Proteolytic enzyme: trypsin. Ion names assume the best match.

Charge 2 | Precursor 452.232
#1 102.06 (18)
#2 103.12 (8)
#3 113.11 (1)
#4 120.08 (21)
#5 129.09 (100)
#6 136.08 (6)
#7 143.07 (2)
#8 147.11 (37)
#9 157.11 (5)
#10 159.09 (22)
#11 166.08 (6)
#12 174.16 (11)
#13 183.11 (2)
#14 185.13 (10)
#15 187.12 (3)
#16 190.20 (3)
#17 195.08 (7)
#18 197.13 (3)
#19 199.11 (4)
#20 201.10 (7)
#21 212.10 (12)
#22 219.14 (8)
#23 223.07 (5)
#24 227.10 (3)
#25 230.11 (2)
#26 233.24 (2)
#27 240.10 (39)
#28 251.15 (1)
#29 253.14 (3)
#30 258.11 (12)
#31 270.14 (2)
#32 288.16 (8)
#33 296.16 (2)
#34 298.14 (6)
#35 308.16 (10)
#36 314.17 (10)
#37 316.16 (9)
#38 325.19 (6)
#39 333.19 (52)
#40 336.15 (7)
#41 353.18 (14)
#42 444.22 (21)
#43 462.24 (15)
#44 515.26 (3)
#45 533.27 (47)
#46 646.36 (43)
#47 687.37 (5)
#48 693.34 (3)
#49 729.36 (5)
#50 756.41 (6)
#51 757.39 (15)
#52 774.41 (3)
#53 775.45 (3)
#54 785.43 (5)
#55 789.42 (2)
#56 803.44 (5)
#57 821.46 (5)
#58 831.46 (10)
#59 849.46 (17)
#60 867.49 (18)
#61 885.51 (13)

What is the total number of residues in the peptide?
The peptide has 7 residues.

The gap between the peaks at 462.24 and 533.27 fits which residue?
It works out to 71.03, which fits alanine (A) (residue mass 71.04).

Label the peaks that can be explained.
147.11 y1 +K, 333.19 y2 +W, 462.24 y3 +E, 533.27 y4 +A, 646.36 y5 +L, 774.41 y6 +Q, 258.11 b2 +EQ, 316.16 y2-NH3, 444.22 y3-H2O, 515.26 y4-H2O, 756.41 y6-H2O, 757.39 y6-NH3, 240.10 b2-H2O, 353.18 b3-H2O, 102.06 a1, 230.11 a2, 185.13 internal-LA, 296.16 internal-LAE-H2O, 314.17 internal-LAE, 159.09 immonium W

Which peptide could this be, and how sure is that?
EQLAEWK
Conf.: firm

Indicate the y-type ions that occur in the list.
y1, y2, y3, y4, y5 and y6.

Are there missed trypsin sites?
No missed cleavages.

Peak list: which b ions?
b2.

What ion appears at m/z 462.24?
The peak at m/z 462.24 is the ion y3, which here means the last 3 residues (EWK), charge 1+.